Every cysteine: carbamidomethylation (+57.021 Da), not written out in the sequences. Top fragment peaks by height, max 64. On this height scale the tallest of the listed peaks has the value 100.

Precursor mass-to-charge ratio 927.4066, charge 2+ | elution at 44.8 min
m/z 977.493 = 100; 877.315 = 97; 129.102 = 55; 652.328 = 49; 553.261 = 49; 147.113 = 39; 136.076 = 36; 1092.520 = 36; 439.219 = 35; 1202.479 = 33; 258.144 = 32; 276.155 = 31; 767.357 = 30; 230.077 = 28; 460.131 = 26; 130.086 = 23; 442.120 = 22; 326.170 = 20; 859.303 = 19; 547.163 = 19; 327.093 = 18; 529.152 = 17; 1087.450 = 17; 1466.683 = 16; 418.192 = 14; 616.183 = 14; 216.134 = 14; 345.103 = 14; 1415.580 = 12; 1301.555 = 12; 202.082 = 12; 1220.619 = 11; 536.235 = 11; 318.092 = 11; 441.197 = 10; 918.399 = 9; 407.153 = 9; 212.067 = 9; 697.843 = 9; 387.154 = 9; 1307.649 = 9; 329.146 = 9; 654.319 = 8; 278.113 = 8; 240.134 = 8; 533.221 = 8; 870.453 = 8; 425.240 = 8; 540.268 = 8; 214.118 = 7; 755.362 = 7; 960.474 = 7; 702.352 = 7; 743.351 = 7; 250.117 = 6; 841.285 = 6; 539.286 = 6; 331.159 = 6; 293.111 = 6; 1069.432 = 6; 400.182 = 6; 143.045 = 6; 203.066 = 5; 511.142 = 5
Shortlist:
1. [+27.9949]-GGSDDSSKDPIDVNYEK (highly likely, 85%)
Formula: C76H116N20O34; Monoisotopic mass: 1852.7963 Da; Intensity explained: 92%; Bonds covered: 14 of 16; Residues whose order the peaks leave open: G1-G2, P10-I11
Peak annotations:
mz,ion
147.113,y1
276.155,y2
439.219,y3
553.261,y4
652.328,y5
767.357,y6
977.493,y8
1092.520,y9
1220.619,y10
1307.649,y11
697.843,y12^2
755.362,y13^2
143.045,b2
230.077,b3
345.103,b4
460.131,b5
547.163,b6
877.315,b9
1087.450,b11
1202.479,b12
1301.555,b13
1415.580,b14
129.102,y1-H2O
130.086,y1-NH3
258.144,y2-H2O
536.235,y4-NH3
960.474,y8-NH3
212.067,b3-H2O
327.093,b4-H2O
442.120,b5-H2O
529.152,b6-H2O
616.183,b7-H2O
859.303,b9-H2O
202.082,a3
918.399,precursor-H2O^2
203.066,int. SD
214.118,int. VN
216.134,int. SK
250.117,int. NY-CO
278.113,int. NY
293.111,int. YE
318.092,int. SDD
326.170,int. DPI
329.146,int. DVN
331.159,int. SKD
407.153,int. NYE
418.192,int. DSSK
425.240,int. PIDV
441.197,int. DPID
539.286,int. PIDVN
136.076,imm Y

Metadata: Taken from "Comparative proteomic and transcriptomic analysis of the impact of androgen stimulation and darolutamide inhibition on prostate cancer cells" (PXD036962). Biological source: Homo sapiens. Experimental condition: strain: VCaP; material: prostate cancer cell line. Digest: trypsin. These are HCD spectra acquired on Q Exactive Plus.